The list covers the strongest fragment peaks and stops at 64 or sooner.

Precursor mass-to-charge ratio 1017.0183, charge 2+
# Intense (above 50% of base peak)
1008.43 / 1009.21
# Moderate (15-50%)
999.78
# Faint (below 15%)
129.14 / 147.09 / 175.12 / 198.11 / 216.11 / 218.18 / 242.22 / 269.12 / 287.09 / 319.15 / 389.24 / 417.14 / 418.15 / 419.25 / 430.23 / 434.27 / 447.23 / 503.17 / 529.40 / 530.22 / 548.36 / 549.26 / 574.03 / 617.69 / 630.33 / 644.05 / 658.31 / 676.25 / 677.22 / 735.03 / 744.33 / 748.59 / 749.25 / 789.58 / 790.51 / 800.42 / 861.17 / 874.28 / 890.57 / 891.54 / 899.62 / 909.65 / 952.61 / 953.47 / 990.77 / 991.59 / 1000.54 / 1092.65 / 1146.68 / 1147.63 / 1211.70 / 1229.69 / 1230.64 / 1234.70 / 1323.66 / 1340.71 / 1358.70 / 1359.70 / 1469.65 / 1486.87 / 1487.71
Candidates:
- QSAFLQEHTTTLQTQTAK (confidence 99%)
Calculated mass: 2032.0225 Da | Error: -0.2 ppm | Cleavages seen: 15 of 17 | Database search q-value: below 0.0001 | Measured neutral mass: 2032.022 Da | Order taken from the database: Q1-S2, L12-Q13
What each peak is:
129.14,y1-H2O
147.09,y1
198.11,b2-H2O
216.11,b2
218.18,y2
269.12,b3-H2O
287.09,b3
319.15,y3
417.14,b4-NH3
430.23,y4-NH3
434.27,b4
447.23,y4
529.40,b5-H2O
530.22,b5-NH3
548.36,y5
549.26,y5 iso1
658.31,b6-NH3
789.58,y7
800.42,y14 2+
874.28,y15 2+
890.57,y8
909.65,y16 2+
991.59,y9
1008.43,prec-H2O 2+
1092.65,y10
1211.70,y11-H2O
1229.69,y11
1230.64,y11 iso1
1358.70,y12
1359.70,y12 iso1
1486.87,y13
1487.71,y13 iso1

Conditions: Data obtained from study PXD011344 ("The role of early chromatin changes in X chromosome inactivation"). Sample origin: Mus musculus. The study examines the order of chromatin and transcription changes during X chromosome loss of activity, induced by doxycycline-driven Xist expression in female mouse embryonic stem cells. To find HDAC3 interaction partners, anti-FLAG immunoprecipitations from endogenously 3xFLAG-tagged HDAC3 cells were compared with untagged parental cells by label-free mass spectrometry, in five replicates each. Sample details: strain: TX1072 female embryonic stem cell line or derived clone; material: embryonic stem cell nuclear extract; extract: anti-FLAG immunoprecipitation, on-bead digest. The protein sample was treated with trypsin for digestion. Instrument: Orbitrap Fusion (fragmentation by HCD). Fragment tolerance: 0.5 m/z.